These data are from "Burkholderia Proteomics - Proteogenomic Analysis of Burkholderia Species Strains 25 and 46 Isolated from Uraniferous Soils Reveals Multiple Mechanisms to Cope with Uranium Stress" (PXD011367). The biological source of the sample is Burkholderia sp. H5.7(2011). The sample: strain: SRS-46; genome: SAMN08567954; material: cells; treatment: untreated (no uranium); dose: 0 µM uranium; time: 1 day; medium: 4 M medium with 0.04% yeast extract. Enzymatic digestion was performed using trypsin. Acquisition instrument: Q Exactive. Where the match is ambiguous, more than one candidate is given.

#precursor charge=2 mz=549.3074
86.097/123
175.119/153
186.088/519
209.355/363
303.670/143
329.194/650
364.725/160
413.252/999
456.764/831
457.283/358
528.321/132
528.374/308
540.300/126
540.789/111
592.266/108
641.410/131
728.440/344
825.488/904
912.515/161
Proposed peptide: ANSPSLAKPGR
Conf.: 0.99
Elemental formula: C46H80N16O15 | Monoisotopic mass: 1096.5989 Da | Precursor mass error: +1.2 ppm | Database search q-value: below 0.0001 | Order not fixed by the main ion series: A1-N2, P9-G10
Explained peaks: y1+ at 175.119, y3+ at 329.194, y4+ at 457.283, y5+ at 528.321, y6+ at 641.410, y7+ at 728.440, y7++ at 364.725, y8+ at 825.488, y8++ at 413.252, y9+ at 912.515, y9++ at 456.764, b2+ at 186.088, prec-H2O++ at 540.300, prec-NH3++ at 540.789, immonium L/I at 86.097